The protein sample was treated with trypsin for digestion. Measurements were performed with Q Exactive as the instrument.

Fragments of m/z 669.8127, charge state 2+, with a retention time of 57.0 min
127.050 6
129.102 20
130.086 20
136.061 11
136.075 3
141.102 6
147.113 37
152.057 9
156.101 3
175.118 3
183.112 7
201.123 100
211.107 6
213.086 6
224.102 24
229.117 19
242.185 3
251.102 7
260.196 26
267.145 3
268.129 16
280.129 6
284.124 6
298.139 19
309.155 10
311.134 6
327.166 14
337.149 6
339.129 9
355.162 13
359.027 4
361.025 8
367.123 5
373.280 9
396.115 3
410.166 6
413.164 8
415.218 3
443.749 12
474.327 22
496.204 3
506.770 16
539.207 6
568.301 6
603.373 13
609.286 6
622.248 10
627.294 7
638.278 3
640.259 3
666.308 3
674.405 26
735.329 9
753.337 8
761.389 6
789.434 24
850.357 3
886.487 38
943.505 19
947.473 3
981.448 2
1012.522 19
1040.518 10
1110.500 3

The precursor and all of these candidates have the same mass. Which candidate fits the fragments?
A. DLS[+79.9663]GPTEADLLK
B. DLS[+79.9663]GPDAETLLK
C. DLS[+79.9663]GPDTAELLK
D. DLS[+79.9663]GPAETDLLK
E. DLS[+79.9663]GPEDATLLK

B, i.e. DLS[+79.9663]GPDAETLLK.

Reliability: 99%
Labelled peaks:
| m/z | ion |
|---|---|
| 147.113 | y1 |
| 260.196 | y2 |
| 373.280 | y3 |
| 474.327 | y4 |
| 603.373 | y5 |
| 674.405 | y6 |
| 789.434 | y7 |
| 886.487 | y8 |
| 443.749 | y8++ |
| 943.505 | y9 |
| 1110.500 | y10 |
| 229.117 | b2 |
| 396.115 | b3 |
| 129.102 | y1-H2O |
| 130.086 | y1-NH3 |
| 242.185 | y2-H2O |
| 1012.522 | y10-H3PO4 |
| 506.770 | y10-H3PO4++ |
| 211.107 | b2-H2O |
| 298.139 | b3-H3PO4 |
| 355.162 | b4-H3PO4 |
| 638.278 | b7-H3PO4 |
| 981.448 | b10-H3PO4 |
| 201.123 | a2 |
| 213.086 | PD internal |
| 284.124 | PDA internal |
| 413.164 | PDAE internal |
| 415.218 | AETL internal |
| 627.294 | PDAETL internal |